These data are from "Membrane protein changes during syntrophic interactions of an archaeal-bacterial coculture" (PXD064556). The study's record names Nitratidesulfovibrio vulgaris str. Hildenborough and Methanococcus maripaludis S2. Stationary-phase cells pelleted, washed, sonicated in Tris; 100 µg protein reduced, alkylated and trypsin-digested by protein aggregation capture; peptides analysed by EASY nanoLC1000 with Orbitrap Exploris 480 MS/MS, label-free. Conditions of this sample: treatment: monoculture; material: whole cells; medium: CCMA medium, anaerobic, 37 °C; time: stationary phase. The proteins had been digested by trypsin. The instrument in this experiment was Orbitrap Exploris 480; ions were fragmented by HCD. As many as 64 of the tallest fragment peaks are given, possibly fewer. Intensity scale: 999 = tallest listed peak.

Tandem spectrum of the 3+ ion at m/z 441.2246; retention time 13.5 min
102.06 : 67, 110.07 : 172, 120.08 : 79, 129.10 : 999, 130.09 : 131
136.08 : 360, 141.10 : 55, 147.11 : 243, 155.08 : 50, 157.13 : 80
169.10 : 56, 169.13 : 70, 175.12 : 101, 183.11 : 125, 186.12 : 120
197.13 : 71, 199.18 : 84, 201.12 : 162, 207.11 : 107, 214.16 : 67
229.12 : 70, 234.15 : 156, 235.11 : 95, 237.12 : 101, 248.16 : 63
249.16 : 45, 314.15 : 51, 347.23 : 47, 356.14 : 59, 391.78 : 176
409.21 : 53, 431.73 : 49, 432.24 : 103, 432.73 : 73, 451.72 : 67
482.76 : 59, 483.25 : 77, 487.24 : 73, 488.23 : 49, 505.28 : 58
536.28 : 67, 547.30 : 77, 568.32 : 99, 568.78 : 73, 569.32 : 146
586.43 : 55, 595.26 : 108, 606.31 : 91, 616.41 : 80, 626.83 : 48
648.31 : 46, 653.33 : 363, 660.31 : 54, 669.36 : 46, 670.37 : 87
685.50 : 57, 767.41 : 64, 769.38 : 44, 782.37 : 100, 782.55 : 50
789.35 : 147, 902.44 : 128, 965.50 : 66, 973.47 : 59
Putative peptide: GKYAIENHFDK, confident
PTMs: none
Mass error: +4.3 ppm
Share of listed intensity explained: 42%
Cleavages seen: 7 of 10
Protein match: UTP--glucose-1-phosphate uridylyltransferase (MMP1091, Q6LYA0)
Position in protein: 58-68
Marked peaks: E immonium = 102.06 | H immonium = 110.07 | F immonium = 120.08 | y(1)-H2O = 129.10 | y(1)-NH3 = 130.09 | Y immonium = 136.08 | y(1) = 147.11 | b(2)-NH3 = 169.10 | b(2) = 186.12 | y(3) = 409.21 | y(7)++ = 451.72 | y(8)++ = 487.24 | y(9)++ = 568.78 | y(5) = 660.31 | y(6) = 789.35 | y(7) = 902.44 | y(8) = 973.47